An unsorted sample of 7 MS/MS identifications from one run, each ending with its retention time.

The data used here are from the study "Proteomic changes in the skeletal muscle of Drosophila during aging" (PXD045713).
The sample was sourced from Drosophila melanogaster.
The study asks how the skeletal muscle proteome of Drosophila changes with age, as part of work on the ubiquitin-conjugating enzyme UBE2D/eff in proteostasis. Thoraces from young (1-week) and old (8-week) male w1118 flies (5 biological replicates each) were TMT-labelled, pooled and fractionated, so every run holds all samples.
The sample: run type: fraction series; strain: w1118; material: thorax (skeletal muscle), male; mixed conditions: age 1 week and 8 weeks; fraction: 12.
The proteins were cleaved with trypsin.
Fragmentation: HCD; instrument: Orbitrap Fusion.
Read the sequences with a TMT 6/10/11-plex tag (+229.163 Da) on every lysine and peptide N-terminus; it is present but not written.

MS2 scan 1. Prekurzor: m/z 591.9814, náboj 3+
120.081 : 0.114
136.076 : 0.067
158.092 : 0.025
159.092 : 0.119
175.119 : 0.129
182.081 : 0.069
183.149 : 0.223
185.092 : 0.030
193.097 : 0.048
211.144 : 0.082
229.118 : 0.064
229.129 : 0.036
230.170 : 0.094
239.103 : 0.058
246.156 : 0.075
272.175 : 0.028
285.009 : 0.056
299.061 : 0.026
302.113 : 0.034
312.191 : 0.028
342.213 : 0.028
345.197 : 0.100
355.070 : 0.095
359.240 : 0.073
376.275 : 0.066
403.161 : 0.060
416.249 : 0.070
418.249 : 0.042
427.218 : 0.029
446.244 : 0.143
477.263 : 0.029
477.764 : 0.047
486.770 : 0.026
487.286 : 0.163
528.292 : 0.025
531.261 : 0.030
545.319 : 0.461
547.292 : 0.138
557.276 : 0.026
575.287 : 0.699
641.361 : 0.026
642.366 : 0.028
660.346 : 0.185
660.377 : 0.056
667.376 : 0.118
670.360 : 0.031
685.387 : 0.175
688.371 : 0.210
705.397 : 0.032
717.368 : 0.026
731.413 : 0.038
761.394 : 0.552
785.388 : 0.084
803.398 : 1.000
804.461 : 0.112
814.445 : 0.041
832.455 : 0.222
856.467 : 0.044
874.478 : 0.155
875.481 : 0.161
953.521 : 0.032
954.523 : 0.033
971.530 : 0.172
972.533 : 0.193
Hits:
* DTELDPLTDWLAR [99%]
Fragment assignments: {"803.398": "b5+", "575.287": "b3+", "761.394": "y6+", "545.319": "y4+", "183.149": "int. PL-CO", "688.371": "b4+", "972.533": "y8+ 13C", "660.346": "y5+", "971.530": "y8+", "875.481": "y7+ 13C", "874.478": "y7+", "446.244": "b2+", "547.292": "a3+", "175.119": "y1+", "159.092": "Imm-W", "345.197": "b1+", "230.170": "whole tag", "785.388": "b5-H2O+", "211.144": "int. PL", "246.156": "y2+", "359.240": "y3+", "229.118": "int. LD", "403.161": "int. TDW", "660.377": "a4+", "856.467": "y7-H2O+", "418.249": "a2+", "229.129": "y2-NH3+", "302.113": "int. DW", "954.523": "y8-H2O+ 13C", "953.521": "y8-H2O+", "670.360": "b4-H2O+", "477.263": "y8-H2O++", "427.218": "int. DPLT", "342.213": "y3-NH3+", "312.191": "int. PLT", "557.276": "b3-H2O+", "158.092": "y1-NH3+", "528.292": "y4-NH3+"}
tR = 117.4 min

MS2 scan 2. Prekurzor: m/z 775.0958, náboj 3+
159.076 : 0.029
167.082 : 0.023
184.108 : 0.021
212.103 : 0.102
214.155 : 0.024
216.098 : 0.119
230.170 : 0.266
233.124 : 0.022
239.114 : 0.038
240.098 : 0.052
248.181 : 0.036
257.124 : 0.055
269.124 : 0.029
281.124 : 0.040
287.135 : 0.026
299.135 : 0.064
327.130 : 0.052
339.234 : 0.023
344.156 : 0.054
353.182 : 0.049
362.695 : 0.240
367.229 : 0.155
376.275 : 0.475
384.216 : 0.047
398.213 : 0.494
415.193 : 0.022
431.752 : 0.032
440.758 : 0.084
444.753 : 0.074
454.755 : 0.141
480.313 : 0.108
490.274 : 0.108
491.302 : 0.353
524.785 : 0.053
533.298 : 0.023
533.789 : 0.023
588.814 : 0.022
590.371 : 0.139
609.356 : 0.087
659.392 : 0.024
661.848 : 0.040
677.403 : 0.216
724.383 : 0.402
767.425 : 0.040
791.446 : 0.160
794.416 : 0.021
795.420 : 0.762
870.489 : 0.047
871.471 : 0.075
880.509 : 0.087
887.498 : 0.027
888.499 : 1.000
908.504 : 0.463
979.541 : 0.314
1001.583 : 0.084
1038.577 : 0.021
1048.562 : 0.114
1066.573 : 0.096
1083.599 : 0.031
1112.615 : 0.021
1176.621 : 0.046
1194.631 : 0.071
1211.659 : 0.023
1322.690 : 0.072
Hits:
* HIEDAIASQQLPNSVDK [99%]
Fragment assignments: {"888.499": "y6+", "795.420": "b5+", "398.213": "b5++", "376.275": "y1+", "908.504": "b6+", "724.383": "b4+", "491.302": "y2+", "979.541": "b7+", "230.170": "whole tag", "362.695": "b4++", "677.403": "y4+", "791.446": "y5+", "367.229": "b1+", "454.755": "b6++", "590.371": "y3+", "216.098": "int. SQ", "1048.562": "b8-H2O+", "490.274": "b7++", "480.313": "b2+", "212.103": "int. PN", "1066.573": "b8+", "609.356": "b3+", "880.509": "a6+", "1001.583": "y7+", "871.471": "y6-NH3+", "444.753": "y6++", "1322.690": "b10+", "1194.631": "b9+", "299.135": "int. PNS", "257.124": "int. QQ", "344.156": "int. SQQ", "524.785": "b8-H2O++", "870.489": "y6-H2O+", "1176.621": "b9-H2O+", "661.848": "b10++", "281.124": "int. PNS-H2O", "767.425": "a5+", "159.076": "int. AS", "269.124": "int. ASQ-H2O", "287.135": "int. ASQ", "659.392": "y4-H2O+", "339.234": "a1+", "533.789": "b8++", "588.814": "b9-H2O++", "415.193": "int. ASQQ", "184.108": "int. PN-CO", "1038.577": "a8+", "1112.615": "y8-NH3+"}
tR = 58.1 min

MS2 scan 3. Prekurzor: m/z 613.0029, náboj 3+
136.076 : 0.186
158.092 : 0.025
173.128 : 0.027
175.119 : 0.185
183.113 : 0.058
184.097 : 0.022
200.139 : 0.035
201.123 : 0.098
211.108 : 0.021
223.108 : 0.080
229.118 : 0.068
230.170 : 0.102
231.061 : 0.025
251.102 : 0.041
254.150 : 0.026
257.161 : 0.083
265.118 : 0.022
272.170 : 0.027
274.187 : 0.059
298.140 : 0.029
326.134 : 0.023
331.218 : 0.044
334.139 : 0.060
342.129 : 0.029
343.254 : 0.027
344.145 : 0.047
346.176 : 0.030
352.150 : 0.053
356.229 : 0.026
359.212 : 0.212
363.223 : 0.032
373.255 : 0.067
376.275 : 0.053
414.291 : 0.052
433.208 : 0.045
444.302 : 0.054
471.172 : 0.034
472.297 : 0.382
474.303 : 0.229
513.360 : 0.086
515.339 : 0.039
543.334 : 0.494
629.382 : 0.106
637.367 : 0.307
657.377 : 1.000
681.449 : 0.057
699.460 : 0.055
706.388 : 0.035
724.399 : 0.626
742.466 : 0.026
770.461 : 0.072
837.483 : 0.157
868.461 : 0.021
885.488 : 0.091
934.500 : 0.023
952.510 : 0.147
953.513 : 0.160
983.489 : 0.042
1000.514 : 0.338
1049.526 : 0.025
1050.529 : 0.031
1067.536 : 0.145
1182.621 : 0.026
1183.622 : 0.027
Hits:
* ELANIDDLSYTVVR [99%]
Fragment assignments: {"657.377": "b4+", "724.399": "y6+", "543.334": "b3+", "472.297": "b2+", "1000.514": "b7+", "637.367": "y5+", "474.303": "y4+", "359.212": "b1+", "136.076": "Imm-Y", "175.119": "y1+", "953.513": "y8+ 13C", "837.483": "y7+", "952.510": "y8+", "1067.536": "y9+", "629.382": "a4+", "230.170": "whole tag", "201.123": "int. LS", "885.488": "b6+", "257.161": "y2-NH3+", "223.108": "int. SY-CO", "770.461": "b5+", "229.118": "int. ID", "373.255": "y3+", "334.139": "int. SYT-H2O", "274.187": "y2+", "183.113": "int. LS-H2O", "444.302": "a2+", "352.150": "int. SYT", "344.145": "int. IDD", "331.218": "a1+", "983.489": "b7-NH3+", "251.102": "int. SY", "515.339": "a3+", "706.388": "y6-H2O+", "1050.529": "y9-H2O+ 13C", "173.128": "int. LS-CO", "1183.622": "b9-H2O+ 13C", "356.229": "y3-NH3+", "742.466": "a5+", "1182.621": "b9-H2O+", "231.061": "int. DD", "1049.526": "y9-H2O+", "158.092": "y1-NH3+", "934.500": "y8-H2O+", "265.118": "int. YT", "868.461": "b6-NH3+"}
tR = 92.6 min

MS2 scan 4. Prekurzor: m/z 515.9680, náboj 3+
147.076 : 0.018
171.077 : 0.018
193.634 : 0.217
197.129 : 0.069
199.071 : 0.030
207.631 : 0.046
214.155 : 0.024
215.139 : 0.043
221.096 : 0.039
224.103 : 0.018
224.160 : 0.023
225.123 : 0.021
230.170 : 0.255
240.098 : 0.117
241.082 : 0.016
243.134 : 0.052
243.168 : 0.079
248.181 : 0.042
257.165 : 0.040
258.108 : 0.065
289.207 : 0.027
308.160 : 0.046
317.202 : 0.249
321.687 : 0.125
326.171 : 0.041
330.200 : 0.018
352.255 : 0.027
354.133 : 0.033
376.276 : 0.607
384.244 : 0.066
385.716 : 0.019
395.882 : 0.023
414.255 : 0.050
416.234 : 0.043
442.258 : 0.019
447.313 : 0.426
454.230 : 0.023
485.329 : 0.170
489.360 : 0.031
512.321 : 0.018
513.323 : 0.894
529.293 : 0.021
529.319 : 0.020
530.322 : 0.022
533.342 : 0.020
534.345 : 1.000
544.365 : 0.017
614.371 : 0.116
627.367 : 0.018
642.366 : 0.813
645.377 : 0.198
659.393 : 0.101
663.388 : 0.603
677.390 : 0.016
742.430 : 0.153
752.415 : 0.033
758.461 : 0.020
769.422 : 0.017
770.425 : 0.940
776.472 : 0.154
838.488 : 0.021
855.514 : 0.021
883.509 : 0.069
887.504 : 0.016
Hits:
* SPVEQLESAK [99%]
Fragment assignments: {"534.345": "y3+", "770.425": "b5+", "513.323": "b3+", "642.366": "b4+", "376.276": "y1+", "663.388": "y4+", "447.313": "y2+", "230.170": "whole tag", "317.202": "b1+", "645.377": "y4-H2O+", "485.329": "a3+", "776.472": "y5+", "742.430": "a5+", "240.098": "int. EQ-H2O", "614.371": "a4+", "883.509": "b6+", "197.129": "int. PV", "258.108": "int. EQ", "243.134": "int. LE", "414.255": "b2+", "308.160": "int. PVE-H2O", "215.139": "int. LE-CO", "326.171": "int. PVE", "752.415": "b5-H2O+", "289.207": "a1+", "454.230": "int. PVEQ", "224.160": "y2++", "855.514": "a6+", "225.123": "int. LE-H2O", "758.461": "y5-H2O+", "887.504": "y6-NH3+"}
tR = 56.6 min

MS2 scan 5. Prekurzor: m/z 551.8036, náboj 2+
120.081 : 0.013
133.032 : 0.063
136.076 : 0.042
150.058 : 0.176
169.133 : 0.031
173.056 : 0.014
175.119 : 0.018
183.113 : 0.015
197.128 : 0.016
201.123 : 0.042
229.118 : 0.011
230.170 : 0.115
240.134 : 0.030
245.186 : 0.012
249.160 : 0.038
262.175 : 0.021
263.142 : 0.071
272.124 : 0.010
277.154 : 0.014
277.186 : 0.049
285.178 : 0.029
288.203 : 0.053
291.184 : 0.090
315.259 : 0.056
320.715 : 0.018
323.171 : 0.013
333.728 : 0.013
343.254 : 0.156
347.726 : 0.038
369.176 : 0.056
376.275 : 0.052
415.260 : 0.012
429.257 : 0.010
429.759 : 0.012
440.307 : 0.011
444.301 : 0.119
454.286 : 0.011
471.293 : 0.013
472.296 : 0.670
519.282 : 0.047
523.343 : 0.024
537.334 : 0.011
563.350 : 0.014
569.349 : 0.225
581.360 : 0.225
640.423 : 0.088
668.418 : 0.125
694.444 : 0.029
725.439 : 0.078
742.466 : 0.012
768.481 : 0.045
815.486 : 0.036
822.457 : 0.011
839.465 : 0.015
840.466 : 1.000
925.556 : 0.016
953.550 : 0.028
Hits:
* LEPVGDLM [99%]
Fragment assignments: {"840.466": "b6+", "472.296": "b2+", "569.349": "b3+", "150.058": "y1+", "343.254": "b1+", "668.418": "b4+", "444.301": "a2+", "230.170": "whole tag", "640.423": "a4+", "725.439": "b5+", "263.142": "y2+", "369.176": "int. PVGD", "315.259": "a1+", "201.123": "int. DL-CO", "169.133": "int. PV-CO", "953.550": "b7+", "925.556": "a7+", "197.128": "int. PV", "173.056": "int. GD", "822.457": "b6-H2O+", "229.118": "int. DL", "454.286": "b2-H2O+", "272.124": "int. VGD"}
tR = 97.6 min

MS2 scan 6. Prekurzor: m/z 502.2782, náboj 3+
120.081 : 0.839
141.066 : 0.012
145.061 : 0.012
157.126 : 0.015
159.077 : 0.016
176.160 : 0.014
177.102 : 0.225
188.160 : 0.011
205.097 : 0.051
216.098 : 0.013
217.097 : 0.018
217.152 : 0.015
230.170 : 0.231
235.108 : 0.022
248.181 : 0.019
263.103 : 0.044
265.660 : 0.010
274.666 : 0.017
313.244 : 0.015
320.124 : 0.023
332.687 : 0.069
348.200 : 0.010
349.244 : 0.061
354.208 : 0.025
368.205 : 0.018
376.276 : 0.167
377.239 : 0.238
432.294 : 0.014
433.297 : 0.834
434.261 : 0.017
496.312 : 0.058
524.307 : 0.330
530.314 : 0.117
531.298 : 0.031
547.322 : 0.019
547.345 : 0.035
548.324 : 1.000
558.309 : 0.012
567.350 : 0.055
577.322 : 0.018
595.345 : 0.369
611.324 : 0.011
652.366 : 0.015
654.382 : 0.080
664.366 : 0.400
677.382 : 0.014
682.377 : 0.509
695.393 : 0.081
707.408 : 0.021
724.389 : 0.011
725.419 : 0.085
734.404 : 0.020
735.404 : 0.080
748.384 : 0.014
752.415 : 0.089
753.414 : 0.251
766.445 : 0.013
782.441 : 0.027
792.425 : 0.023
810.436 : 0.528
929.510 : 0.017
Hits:
* FFASAGFDGK [99%]
Fragment assignments: {"548.324": "y3+", "120.081": "Imm-F", "433.297": "y2+", "810.436": "b6+", "682.377": "b4+", "664.366": "b4-H2O+", "595.345": "b3+", "524.307": "b2+", "753.414": "b5+", "377.239": "b1+", "230.170": "whole tag", "177.102": "int. GF-CO", "376.276": "y1+", "530.314": "y3-H2O+", "752.415": "y5+", "725.419": "a5+", "695.393": "y4+", "654.382": "a4+", "735.404": "b5-H2O+", "349.244": "a1+", "496.312": "a2+", "567.350": "a3+", "205.097": "int. GF", "263.103": "int. FD", "531.298": "y3-NH3+", "782.441": "a6+", "320.124": "int. GFD", "792.425": "b6-H2O+", "235.108": "int. FD-CO", "734.404": "y5-H2O+", "274.666": "y3++", "159.077": "int. AS", "217.152": "y2++", "677.382": "y4-H2O+", "216.098": "int. SAG", "141.066": "int. AS-H2O", "348.200": "y4++", "265.660": "y3-H2O++"}
tR = 86.1 min

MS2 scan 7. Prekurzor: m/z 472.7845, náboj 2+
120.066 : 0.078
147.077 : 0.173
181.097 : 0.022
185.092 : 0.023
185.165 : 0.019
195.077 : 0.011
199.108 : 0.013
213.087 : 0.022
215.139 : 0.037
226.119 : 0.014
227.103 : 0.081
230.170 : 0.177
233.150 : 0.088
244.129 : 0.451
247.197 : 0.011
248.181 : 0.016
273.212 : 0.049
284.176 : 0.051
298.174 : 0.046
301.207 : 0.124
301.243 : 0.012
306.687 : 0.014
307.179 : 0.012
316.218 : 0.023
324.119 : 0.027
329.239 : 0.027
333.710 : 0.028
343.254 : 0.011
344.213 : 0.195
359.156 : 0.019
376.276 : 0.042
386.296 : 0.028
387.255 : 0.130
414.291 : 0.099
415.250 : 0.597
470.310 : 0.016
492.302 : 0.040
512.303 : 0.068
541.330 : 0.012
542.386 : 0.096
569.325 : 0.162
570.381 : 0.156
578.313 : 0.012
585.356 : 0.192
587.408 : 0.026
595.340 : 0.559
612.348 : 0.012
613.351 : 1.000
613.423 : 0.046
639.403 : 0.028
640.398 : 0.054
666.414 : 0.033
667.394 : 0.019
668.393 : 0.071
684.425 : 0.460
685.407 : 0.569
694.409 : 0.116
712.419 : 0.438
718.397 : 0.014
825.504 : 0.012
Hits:
* NAPTVIT [99%]
Fragment assignments: {"613.351": "b4+", "415.250": "b2+", "595.340": "b4-H2O+", "684.425": "a5+", "712.419": "b5+", "344.213": "b1+", "585.356": "a4+", "230.170": "whole tag", "387.255": "a2+", "694.409": "b5-H2O+", "233.150": "y2+", "120.066": "y1+", "512.303": "b3+", "298.174": "int. PTV", "215.139": "y2-H2O+", "316.218": "a1+", "181.097": "int. PT-H2O", "199.108": "int. PT", "825.504": "b6+"}
tR = 45.4 min